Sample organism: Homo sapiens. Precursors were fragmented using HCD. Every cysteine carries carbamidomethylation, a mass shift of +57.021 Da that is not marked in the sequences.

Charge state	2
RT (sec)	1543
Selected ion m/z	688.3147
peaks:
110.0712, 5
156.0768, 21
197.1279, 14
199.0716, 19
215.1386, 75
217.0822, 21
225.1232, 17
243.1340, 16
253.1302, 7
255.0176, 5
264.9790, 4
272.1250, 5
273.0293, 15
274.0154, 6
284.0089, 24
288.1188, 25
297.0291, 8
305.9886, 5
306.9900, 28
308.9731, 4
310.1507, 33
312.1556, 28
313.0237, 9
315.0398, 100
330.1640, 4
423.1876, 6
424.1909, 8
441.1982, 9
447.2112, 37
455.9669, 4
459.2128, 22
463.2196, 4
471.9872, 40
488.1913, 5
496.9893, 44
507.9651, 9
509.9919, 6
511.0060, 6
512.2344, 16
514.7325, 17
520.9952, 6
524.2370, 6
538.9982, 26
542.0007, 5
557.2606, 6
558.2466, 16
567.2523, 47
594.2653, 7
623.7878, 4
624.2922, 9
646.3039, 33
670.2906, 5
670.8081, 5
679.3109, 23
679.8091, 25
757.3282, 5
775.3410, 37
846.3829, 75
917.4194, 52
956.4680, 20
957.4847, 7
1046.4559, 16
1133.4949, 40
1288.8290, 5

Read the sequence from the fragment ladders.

The uncharged mass of the precursor at m/z 688.3147 (2+) is 1374.615 Da.

The y-ion series, read from the C-terminus, with a start of 19.018 (water plus a proton):
y1 156.0768: +137.0590 = H
y2 253.1302: +97.0534 = P
y3 310.1507: +57.0205 = G
y4 447.2112: +137.0605 = H
y6 646.3039: +199.0927 = a gap consistent with A + Q
y7 775.3410: +129.0371 = E
y8 846.3829: +71.0419 = A
y9 917.4194: +71.0365 = A
y10 1046.4559: +129.0365 = E
y11 1133.4949: +87.0390 = S
MH+ - last y ion: 242.13 = a gap consistent with E + L/I, or K + N

From the N-terminus, the b series, with one proton (1.007) as its origin:
b2 243.1340: +242.1267 = a gap consistent with E + L/I, or K + N
b3 330.1640: +87.0300 = S
b4 459.2128: +129.0488 = E

From these steps alone: <gap 242.1267>SEAAE<gap 199.0927>HGPH.

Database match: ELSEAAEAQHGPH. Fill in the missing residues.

- EL: calculated 242.127, observed 242.1267
- AQ: calculated 199.096, observed 199.0927
The whole peptide comes to 1374.616 Da, against 1374.615 measured.

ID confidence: firm, 99%
Annotation:
y1 +H: 156.0768
y2 +P: 253.1302
y3 +G: 310.1507
y4 +H: 447.2112
y6 +AQ: 646.3039
y7 +E: 775.3410
y8 +A: 846.3829
y9 +A: 917.4194
y10 +E: 1046.4559
y11 +S: 1133.4949
y11^2: 567.2523
y12^2 +L: 623.7878
b2 +EL: 243.1340
b3 +S: 330.1640
b4 +E: 459.2128
y5-NH3: 558.2466
y7-H2O: 757.3282
y10-H2O^2: 514.7325
b2-H2O: 225.1232
b3-H2O: 312.1556
b4-H2O: 441.1982
b5-H2O: 512.2344
a2: 215.1386
precursor-H2O^2: 679.3109
precursor-NH3^2: 679.8091
internal SE-H2O: 199.0716
internal SE: 217.0822
internal EAA: 272.1250
internal SEA: 288.1188
Imm-H: 110.0712